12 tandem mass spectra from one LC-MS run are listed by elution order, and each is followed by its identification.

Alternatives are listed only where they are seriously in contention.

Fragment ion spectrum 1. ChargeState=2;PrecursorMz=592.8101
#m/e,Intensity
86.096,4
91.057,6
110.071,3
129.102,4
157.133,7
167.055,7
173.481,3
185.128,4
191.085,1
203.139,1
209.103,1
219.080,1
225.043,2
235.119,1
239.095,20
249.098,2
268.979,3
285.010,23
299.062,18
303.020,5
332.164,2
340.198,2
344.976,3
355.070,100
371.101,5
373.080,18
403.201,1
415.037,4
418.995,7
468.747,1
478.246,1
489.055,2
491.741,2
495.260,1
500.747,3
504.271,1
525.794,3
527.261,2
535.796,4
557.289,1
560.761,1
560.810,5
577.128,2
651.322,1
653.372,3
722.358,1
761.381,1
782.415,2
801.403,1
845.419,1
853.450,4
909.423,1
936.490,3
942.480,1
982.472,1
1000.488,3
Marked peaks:
ion	m/z
y2 +AL	203.139
y3 +H	340.198
y6 +GKQ	653.372
y7 +E	782.415
y8 +A	853.450
y9 +M(ox)	1000.488
y9(2+)	500.747
y10(2+) +I	557.289
b2 +AI	185.128
b3 +M(ox)	332.164
b4 +A	403.201
b8	845.419
b9 +H	982.472
b9(2+)	491.741
b10(2+) +A	527.261
y9-64	936.490
y9-64(2+)	468.747
a2	157.133
precursor-64(2+)	560.810
Imm-L/I	86.096
Imm-H	110.071
Potential peptides: {"AIM(ox)AEGKQHAL": "90%"}
Mods: oxidation on M3
Chemical formula: C50H85N15O16S
Residues whose order the peaks leave open: G6-Q8

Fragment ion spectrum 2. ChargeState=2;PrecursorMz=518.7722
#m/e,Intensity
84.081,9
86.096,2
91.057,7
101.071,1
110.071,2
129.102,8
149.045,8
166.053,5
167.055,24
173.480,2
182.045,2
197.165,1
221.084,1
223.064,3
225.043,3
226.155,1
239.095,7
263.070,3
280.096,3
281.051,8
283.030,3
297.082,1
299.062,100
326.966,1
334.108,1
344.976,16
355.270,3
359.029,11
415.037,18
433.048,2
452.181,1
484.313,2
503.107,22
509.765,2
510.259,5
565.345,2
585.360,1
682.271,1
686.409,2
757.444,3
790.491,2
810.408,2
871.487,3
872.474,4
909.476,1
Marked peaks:
ion	m/z
y1 +M(ox)	166.053
y2 +N	280.096
y4 +TA	452.181
y6 +ET	682.271
b3 +KLI	355.270
b4 +E	484.313
b5 +T	585.360
b6 +T	686.409
b7 +A	757.444
b8 +N	871.487
y2-17	263.070
y3-17	334.108
precursor-18(2+)	509.765
precursor-17(2+)	510.259
Imm-K-17	84.081
Imm-L/I	86.096
Potential peptides: {"KLIETTANM(ox)": "90%"}
Mods: oxidation on M9
Chemical formula: C43H77N11O16S
Residues whose order the peaks leave open: K1-I3

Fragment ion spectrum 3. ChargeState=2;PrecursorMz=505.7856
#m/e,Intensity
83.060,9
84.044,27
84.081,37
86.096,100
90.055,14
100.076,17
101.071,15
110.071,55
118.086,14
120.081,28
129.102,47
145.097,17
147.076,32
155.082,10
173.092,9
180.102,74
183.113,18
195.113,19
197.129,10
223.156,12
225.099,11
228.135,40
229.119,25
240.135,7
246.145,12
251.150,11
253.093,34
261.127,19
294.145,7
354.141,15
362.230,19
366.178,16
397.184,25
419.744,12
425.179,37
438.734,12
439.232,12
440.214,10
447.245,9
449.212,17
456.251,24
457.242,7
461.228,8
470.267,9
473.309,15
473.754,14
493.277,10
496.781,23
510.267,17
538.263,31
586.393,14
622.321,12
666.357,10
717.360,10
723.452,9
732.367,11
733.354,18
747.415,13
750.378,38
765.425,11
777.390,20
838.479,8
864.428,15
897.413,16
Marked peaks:
ion	m/z
y1 +V	118.086
y2 +Q	246.145
y4 +KV	473.309
y5 +I	586.393
y6 +H	723.452
y6(2+)	362.230
y7 +D	838.479
y7(2+)	419.744
y8(2+) +T	470.267
b2 +AT	173.092
b4 +DH	425.179
b5 +I	538.263
b6 +K	666.357
b7 +V	765.425
b8(2+) +Q	447.245
y1-18	100.076
y2-18	228.135
y2-17	229.119
b2-18	155.082
b7-18	747.415
b8-17(2+)	438.734
a2	145.097
a4	397.184
a5	510.267
precursor-18(2+)	496.781
TDH internal	354.141
DHI internal	366.178
Imm-Q-17	84.044
Imm-K-17	84.081
Imm-L/I	86.096
Imm-Q	101.071
Imm-H	110.071
b8-17(2+) M+1	439.232
Potential peptides: {"ATDHIKVQV": "99%"}
Mods: none
Chemical formula: C44H75N13O14
Residues whose order the peaks leave open: none
Further peaks fit a co-eluting peptide: IM(ox)QEKAFGA, charge 2, m/z 505.75; its peaks: y1 90.055, y2 147.076, b2 261.127, y3 294.145, y5 493.277, y6 622.321, b6 717.360, y7 750.378, b7 864.428, y8 897.413

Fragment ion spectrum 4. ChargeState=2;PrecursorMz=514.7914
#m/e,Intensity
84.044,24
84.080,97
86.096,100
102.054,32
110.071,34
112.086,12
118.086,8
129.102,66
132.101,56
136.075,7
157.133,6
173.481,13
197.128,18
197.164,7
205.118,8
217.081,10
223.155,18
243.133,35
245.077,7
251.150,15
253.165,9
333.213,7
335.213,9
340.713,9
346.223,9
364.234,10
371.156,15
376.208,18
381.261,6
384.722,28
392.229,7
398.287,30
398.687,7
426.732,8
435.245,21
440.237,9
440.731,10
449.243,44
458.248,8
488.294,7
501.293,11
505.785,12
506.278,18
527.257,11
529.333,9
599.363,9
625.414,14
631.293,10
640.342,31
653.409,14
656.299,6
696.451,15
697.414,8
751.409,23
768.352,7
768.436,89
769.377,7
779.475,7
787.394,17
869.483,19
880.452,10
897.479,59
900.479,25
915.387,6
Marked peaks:
ion	m/z
y1 +L	132.101
y6	631.293
y7 +R	787.394
y8 +L	900.479
b3 +KLR	398.287
b6 +PSA	653.409
b7 +D	768.436
b7(2+)	384.722
b8 +E	897.479
b8(2+)	449.243
y2-18	243.133
y7-18	769.377
b3-17	381.261
b7-17	751.409
b7-17(2+)	376.208
b8-17	880.452
b8-18(2+)	440.237
b8-17(2+)	440.731
a6	625.414
a8	869.483
precursor-18(2+)	505.785
precursor-17(2+)	506.278
DE-28 internal	217.081
DE internal	245.077
PSAD internal	371.156
Imm-E-18	84.044
Imm-K-17	84.080
Imm-L/I	86.096
Imm-E	102.054
Imm-R-17	112.086
Potential peptides: {"KLRPSADEL": "99%"}
Mods: none
Chemical formula: C44H77N13O15
Residues whose order the peaks leave open: P4-A6
Further peaks fit a co-eluting peptide: HILHPVKSV, charge 2, m/z 515.31; its peaks: y1 118.086, y2 205.118, b2 251.150, y3 333.213, b3 364.234, b4 501.293, y5 529.333, b6 697.414, y7 779.475

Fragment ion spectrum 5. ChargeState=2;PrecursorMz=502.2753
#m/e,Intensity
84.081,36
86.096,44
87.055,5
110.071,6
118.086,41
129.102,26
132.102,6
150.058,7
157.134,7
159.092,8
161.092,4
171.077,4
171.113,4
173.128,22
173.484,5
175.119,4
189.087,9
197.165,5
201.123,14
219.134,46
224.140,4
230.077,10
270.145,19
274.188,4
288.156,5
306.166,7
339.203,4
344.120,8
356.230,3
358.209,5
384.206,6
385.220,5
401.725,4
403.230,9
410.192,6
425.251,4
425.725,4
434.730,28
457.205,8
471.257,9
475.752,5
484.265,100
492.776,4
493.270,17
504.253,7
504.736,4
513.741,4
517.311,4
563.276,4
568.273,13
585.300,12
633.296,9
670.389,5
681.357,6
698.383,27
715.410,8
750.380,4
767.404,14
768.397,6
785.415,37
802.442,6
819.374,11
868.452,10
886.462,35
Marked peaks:
ion	m/z
y1 +V	118.086
y2 +T	219.134
y3 +S	306.166
b3 +KIN	356.230
b4 +D	471.257
b5 +N	585.300
b6 +L	698.383
b7 +S	785.415
b8 +T	886.462
y2-18	201.123
y3-18	288.156
b3-17	339.203
b5-17	568.273
b6-17	681.357
b7-18	767.404
b7-18(2+)	384.206
b8-18	868.452
b8-18(2+)	434.730
a6	670.389
precursor-18(2+)	493.270
ST-28 internal	161.092
ST-18 internal	171.077
ST internal	189.087
ND internal	230.077
NDN internal	344.120
INDN internal	457.205
Imm-K-17	84.081
Imm-L/I	86.096
Imm-N	87.055
Potential peptides: {"KINDNLSTV": "99%"}
Mods: none
Chemical formula: C42H74N12O16
Residues whose order the peaks leave open: K1-N3

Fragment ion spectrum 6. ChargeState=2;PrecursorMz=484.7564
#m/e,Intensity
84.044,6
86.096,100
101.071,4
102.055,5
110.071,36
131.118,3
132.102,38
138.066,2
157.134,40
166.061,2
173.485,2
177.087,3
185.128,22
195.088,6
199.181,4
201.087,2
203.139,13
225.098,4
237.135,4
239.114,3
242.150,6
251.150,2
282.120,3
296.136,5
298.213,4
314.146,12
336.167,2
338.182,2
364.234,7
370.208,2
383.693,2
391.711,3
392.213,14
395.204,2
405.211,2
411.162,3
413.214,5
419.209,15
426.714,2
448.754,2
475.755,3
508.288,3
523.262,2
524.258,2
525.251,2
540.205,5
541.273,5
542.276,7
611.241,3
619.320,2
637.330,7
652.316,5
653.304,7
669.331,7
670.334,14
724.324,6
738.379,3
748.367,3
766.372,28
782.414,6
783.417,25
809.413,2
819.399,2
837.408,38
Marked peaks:
ion	m/z
y1 +L	132.102
y2 +A	203.139
b3 +ILH	364.234
b5 +GS	508.288
b6 +E	637.330
b7 +E	766.372
b7(2+)	383.693
b8 +A	837.408
b8(2+)	419.209
y7-18	724.324
b6-18	619.320
b7-18	748.367
b8-18	819.399
a2	199.181
a7	738.379
a8	809.413
precursor-18(2+)	475.755
HG internal	195.088
EA internal	201.087
LH internal	251.150
HGS internal	282.120
LHGS internal	395.204
HGSE internal	411.162
Imm-E-18	84.044
Imm-L/I	86.096
Imm-E	102.055
Imm-H	110.071
Potential peptides: {"ILHGSEEAL": "99%"}
Mods: none
Chemical formula: C42H69N11O15
Residues whose order the peaks leave open: I1-H3, G4-S5
Further peaks fit a co-eluting peptide: ALLQQVHSA, charge 2, m/z 483.77; its peaks: y2 177.087, b2 185.128, b3 298.213, y3 314.146, y4 413.214, y5 541.273, y6 669.331, y7 782.414

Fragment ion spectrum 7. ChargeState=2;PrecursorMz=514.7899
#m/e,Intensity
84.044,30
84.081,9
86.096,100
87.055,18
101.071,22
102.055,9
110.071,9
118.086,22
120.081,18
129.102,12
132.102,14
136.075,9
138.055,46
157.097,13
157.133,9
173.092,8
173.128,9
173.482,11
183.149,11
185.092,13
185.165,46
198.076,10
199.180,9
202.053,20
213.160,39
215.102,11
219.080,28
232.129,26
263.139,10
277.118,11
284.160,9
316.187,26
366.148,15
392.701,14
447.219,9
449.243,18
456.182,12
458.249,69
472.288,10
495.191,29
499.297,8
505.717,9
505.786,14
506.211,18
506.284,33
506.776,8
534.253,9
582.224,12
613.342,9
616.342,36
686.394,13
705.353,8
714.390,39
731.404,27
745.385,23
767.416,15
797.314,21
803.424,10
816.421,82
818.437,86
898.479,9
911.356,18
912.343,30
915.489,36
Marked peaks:
ion	m/z
y1 +L	132.102
y4 +PRS	472.288
y6 +GS	616.342
y7 +E	745.385
y8 +A	816.421
b2 +VL	213.160
b9(2+)	449.243
a2	185.165
precursor-18(2+)	505.786
Imm-E-18	84.044
Imm-L/I	86.096
Imm-E	102.055
Potential peptides: {"VLAEGSPRSL": "98%"}
Mods: none
Chemical formula: C44H77N13O15
Residues whose order the peaks leave open: V1-L2, G5-S6, P7-S9
Further peaks fit a co-eluting peptide: AM(ox)FESSQNV, charge 2, m/z 514.72; its peaks: y1 118.086, b2 219.080, y2 232.129, b3 366.148, y4 447.219, b4 495.191, y5 534.253, b5 582.224, b7 797.314, b8 911.356

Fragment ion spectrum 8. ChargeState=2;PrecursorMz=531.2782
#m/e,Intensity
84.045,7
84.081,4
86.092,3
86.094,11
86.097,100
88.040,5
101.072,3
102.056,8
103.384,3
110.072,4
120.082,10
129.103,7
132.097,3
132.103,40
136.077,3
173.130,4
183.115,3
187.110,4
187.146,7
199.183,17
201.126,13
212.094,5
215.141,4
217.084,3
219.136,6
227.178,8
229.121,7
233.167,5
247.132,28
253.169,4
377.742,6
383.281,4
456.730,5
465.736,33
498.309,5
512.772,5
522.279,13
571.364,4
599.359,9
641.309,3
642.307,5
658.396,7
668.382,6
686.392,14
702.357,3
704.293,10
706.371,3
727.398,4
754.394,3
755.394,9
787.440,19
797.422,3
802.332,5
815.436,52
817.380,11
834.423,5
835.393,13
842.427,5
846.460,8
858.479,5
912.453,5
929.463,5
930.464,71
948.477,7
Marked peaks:
ion	m/z
y1 +L	132.103
y2 +D	247.132
y7	835.393
y8 +L	948.477
b2 +IL	227.178
b3 +R	383.281
b4 +D	498.309
b5 +T	599.359
b6 +S	686.392
b7 +E	815.436
b8 +D	930.464
b8(2+)	465.736
y2-18	229.121
y7-18	817.380
b6-18	668.382
b7-18	797.422
b8-18	912.453
b8-18(2+)	456.730
a2	199.183
a5	571.364
a6	658.396
a7	787.440
precursor-18(2+)	522.279
DT internal	217.084
Imm-E-18	84.045
Imm-L/I	86.097
Imm-D	88.040
Imm-E	102.056
Potential peptides: {"ILRDTSEDL": "99%"}
Mods: none
Chemical formula: C44H76N12O18
Residues whose order the peaks leave open: none

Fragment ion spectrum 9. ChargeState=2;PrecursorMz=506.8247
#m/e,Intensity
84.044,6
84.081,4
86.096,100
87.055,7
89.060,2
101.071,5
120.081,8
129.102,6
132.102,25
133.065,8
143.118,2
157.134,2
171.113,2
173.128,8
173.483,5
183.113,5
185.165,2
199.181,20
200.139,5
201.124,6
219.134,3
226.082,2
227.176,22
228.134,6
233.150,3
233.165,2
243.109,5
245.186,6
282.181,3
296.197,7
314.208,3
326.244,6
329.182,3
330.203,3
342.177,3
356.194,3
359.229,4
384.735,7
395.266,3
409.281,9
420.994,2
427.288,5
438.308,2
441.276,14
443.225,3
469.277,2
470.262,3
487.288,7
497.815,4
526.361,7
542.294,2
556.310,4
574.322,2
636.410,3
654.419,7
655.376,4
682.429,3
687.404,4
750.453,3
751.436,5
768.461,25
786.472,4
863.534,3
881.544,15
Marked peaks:
ion	m/z
y1 +L	132.102
y2 +L	245.186
y3 +N	359.229
y4 +Q	487.288
y6 +TV	687.404
y7 +V	786.472
b2 +IL	227.176
b3 +V	326.244
b4 +T	427.288
b5 +V	526.361
b6 +Q	654.419
b7 +N	768.461
b8 +L	881.544
y4-18	469.277
y4-17	470.262
b4-18	409.281
b6-18	636.410
b7-18	750.453
b7-17	751.436
b8-18	863.534
a2	199.181
precursor-18(2+)	497.815
VT-28 internal	173.128
VT-18 internal	183.113
VQ-28 internal	200.139
VT internal	201.124
VQ internal	228.134
QN internal	243.109
LVT-18 internal	296.197
LVT internal	314.208
TVQ internal	329.182
VQN internal	342.177
QNL internal	356.194
TVQN internal	443.225
Imm-Q-17	84.044
Imm-L/I	86.096
Imm-N	87.055
Imm-Q	101.071
Potential peptides: {"ILVTVQNLL": "99%"}
Mods: none
Chemical formula: C47H85N11O13
Residues whose order the peaks leave open: none

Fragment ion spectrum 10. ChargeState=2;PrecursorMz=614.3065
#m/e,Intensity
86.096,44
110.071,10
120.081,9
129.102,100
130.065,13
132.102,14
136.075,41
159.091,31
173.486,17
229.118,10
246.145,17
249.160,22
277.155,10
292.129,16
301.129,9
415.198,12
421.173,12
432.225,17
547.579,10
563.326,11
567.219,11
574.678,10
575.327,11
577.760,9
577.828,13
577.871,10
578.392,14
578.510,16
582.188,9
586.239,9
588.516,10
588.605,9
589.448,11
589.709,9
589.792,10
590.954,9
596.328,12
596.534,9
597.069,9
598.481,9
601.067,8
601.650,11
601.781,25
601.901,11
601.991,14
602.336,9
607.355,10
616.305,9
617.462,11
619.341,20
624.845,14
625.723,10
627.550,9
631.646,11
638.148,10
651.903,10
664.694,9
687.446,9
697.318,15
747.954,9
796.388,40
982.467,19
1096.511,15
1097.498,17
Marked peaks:
ion	m/z
y1 +L	132.102
y2 +N	246.145
y3 +W	432.225
b2 +YI	277.155
b5 +YQE	697.318
b6 +V	796.388
b7 +W	982.467
b8 +N	1096.511
y2-17	229.118
y3-17	415.198
a2	249.160
YQE internal	421.173
Imm-L/I	86.096
Imm-Y	136.075
Imm-W	159.091
Potential peptides: {"YIYQEVWNL": "99%"}
Mods: none
Chemical formula: C60H82N12O16
Residues whose order the peaks leave open: Y1-I2, Y3-E5

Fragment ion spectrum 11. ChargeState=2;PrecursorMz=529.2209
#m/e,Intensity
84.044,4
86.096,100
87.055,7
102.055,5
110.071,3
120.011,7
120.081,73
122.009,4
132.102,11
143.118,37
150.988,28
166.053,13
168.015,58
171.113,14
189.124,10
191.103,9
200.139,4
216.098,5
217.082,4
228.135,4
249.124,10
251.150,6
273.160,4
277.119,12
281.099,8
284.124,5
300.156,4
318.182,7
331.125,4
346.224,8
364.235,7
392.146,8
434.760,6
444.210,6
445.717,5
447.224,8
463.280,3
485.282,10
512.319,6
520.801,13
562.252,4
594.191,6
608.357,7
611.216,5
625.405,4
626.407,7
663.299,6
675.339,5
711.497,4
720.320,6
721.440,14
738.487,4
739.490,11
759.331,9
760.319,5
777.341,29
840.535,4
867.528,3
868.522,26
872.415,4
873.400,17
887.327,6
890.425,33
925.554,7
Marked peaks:
ion	m/z
y1 +I	132.102
y2 +W	318.182
y3 +E	447.224
b6	611.216
Imm-E-18	84.044
Imm-L/I	86.096
Imm-E	102.055
Potential peptides: {"STCTMSEWI": "85%", "something else": "15%"}
Mods: none
Chemical formula: C44H68N10O16S2
Residues whose order the peaks leave open: S1-S6
Further peaks fit a co-eluting peptide: RLLEILEGL, charge 2, m/z 528.33; its peaks: y2 189.124, b4 512.319, b5 625.405, b6 738.487, b7 867.528

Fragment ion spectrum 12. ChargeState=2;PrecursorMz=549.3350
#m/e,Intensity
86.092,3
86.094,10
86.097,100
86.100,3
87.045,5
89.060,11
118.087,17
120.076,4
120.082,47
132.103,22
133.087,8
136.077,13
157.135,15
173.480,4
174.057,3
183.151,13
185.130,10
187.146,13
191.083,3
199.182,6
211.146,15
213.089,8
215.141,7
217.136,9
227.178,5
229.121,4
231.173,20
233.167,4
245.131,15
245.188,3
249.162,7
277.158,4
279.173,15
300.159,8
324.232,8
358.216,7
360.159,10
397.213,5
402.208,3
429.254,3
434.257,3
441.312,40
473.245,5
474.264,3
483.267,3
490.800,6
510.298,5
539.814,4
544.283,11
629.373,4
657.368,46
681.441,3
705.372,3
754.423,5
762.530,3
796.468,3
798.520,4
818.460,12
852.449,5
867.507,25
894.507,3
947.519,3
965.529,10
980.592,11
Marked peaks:
ion	m/z
y1 +V	118.087
y2 +L	231.173
y4 +PI	441.312
y7 +PFI	798.520
b2 +AL	185.130
b3 +D	300.159
b4 +P	397.213
b5 +F	544.283
b6 +I	657.368
b7 +P	754.423
b8 +I	867.507
b9 +L	980.592
a2	157.135
a6	629.373
IP-28 internal	183.151
IL-28 internal	199.182
IP internal	211.146
DP internal	213.089
PF-28 internal	217.136
IL internal	227.178
LD internal	229.121
PF internal	245.131
IPI internal	324.232
PFI internal	358.216
DPF internal	360.159
LDPF internal	473.245
PFIPIL internal	681.441
Imm-L/I	86.097
Imm-F	120.082
Potential peptides: {"ALDPFIPILV": "99%"}
Mods: none
Chemical formula: C55H88N10O13
Residues whose order the peaks leave open: A1-L2

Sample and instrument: Organism of origin: Homo sapiens. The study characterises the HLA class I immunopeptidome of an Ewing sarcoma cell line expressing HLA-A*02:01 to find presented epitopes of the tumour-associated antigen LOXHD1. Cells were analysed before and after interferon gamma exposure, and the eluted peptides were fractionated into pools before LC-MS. Recorded for this sample: run type: fraction series; strain: SK-N-MC expressing HLA-A*02:01; material: cells; health: Ewing sarcoma; treatment: interferon gamma; dose: 100 IU/mL; time: 24 h; extract: HLA class I peptides (bb7.2 immunoprecipitation); fraction: 4. Enzyme: none (no digestion step). Instrument used: Orbitrap Fusion. Fragmentation used: HCD.